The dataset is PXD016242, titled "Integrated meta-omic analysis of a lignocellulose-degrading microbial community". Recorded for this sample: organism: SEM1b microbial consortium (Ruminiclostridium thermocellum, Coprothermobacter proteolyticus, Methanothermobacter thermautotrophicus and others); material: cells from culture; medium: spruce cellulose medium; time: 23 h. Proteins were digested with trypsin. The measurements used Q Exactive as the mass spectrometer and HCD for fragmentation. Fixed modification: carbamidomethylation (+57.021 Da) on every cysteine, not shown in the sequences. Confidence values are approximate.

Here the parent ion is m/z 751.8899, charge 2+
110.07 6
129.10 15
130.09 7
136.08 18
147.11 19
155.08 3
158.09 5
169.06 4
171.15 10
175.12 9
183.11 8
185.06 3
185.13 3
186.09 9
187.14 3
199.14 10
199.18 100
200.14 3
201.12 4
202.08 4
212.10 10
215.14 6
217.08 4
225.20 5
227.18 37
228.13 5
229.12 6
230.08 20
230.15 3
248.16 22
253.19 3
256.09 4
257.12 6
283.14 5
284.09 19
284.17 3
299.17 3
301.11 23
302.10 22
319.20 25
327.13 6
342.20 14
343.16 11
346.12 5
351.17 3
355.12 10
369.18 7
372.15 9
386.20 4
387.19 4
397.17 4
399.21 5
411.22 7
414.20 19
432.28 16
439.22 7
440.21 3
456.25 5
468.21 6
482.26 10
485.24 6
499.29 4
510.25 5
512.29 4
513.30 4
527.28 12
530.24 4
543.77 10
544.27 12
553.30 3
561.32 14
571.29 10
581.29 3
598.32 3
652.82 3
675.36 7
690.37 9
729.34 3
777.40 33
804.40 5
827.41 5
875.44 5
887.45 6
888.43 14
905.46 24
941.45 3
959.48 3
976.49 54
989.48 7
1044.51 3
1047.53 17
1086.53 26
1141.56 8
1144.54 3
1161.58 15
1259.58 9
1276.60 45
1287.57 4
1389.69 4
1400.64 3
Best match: unknown
Measured neutral mass: 1501.765 Da